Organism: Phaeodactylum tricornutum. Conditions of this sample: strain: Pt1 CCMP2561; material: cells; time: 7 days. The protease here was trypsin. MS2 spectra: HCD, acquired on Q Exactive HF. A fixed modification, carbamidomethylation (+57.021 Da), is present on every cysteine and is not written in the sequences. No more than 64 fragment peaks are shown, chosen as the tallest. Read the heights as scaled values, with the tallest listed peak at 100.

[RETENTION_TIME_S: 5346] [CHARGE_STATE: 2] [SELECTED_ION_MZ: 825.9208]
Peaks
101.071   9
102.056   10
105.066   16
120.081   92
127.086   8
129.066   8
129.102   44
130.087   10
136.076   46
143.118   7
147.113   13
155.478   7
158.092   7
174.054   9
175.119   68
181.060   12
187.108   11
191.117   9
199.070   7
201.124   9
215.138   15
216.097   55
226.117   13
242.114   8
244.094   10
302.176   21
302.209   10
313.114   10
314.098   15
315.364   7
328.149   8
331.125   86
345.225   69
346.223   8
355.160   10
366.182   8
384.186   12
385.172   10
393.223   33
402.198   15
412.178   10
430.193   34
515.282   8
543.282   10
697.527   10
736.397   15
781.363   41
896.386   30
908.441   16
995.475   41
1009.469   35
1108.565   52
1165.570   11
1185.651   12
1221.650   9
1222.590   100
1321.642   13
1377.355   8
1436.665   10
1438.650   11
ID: DGSGLLISGDLYDGIR, probability 90%
Mods: none
Chemical formula: C71H115N19O26
Calculated monoisotopic mass: 1649.8261 Da
Mass error: +0.6 ppm
Intensity explained: 31%
Protein: amino-acid N-acetyltransferase (PHATRDRAFT_10902, B7FUP3)
Protein's organism: Phaeodactylum tricornutum
Peak annotations:
immonium Y 136.08
y1-NH3+ 158.09
y1+ 175.12
y3+ 345.23
a5+ 402.20
b5-H2O+ 412.18
b5+ 430.19
a6+ 515.28
b6+ 543.28
y6+ 736.40
y8+ 908.44
y9+ 995.48
y10+ 1108.57
y11+ 1221.65
Apparently also in the isolation window: SQDVGGVLDLCDAFR (2+, m/z 826.39): b2+ 216.10, b3+ 331.13, y3+ 393.22, y6+ 781.36, y7+ 896.39, y10+ 1165.57, y11+ 1222.59